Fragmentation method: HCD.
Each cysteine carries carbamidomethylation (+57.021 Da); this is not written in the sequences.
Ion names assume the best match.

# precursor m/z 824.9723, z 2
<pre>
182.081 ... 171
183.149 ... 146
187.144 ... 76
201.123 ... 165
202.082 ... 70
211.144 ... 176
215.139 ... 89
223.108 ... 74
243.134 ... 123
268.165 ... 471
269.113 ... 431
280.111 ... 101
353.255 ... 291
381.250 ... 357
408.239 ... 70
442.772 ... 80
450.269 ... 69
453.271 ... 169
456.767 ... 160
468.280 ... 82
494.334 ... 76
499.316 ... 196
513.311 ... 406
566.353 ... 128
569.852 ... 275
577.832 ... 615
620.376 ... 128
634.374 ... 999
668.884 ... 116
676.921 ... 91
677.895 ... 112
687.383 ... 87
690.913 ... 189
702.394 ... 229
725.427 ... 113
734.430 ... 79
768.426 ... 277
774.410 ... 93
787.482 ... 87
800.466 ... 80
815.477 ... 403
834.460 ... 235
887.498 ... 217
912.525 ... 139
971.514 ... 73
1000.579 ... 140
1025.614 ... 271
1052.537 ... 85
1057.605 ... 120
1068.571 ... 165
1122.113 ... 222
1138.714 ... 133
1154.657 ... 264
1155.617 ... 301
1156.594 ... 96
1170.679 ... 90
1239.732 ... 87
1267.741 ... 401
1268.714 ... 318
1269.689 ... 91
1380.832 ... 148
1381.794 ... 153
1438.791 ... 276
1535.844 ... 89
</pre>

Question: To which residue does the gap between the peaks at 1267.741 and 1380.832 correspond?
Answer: They sit 113.091 apart, and that matches leucine or isoleucine (L/I) (residue mass 113.084).

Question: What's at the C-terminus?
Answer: Tyrosine, Y.

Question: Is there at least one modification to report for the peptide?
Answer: Yes. To be listed: deamidation on Q12.

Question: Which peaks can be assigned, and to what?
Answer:
y1 +Y	182.08
y2 +S	269.11
y7	834.46
y8 +H	971.51
y9 +P	1068.57
y13	1438.79
y14 +P	1535.84
y14++	768.43
b2 +IP	211.14
b3 +G	268.17
b4 +L	381.25
b5 +L	494.33
b8 +SPH	815.48
b8++	408.24
b9 +P	912.53
b9++	456.77
b10 +L	1025.61
b10++	513.31
b11++ +L	569.85
b12 +Q[Deamidated]	1267.74
b12++	634.37
b13 +L	1380.83
b13++	690.91
b14++ +S	734.43
b14-H2O++	725.43
a2	183.15
a4	353.26
a8	787.48
int(LS)	201.12
int(LQ[Deamidated]-CO)	215.14
int(LQ[Deamidated])	243.13
int(PLLQ[Deamidated])	453.27
int(PGLLS)	468.28
int(PLLQ[Deamidated]L)	566.35
int(PHPLLQ[Deamidated])	687.38

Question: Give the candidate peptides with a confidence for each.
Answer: IPGLLSPHPLLQ[Deamidated]LSY (confidence 99%)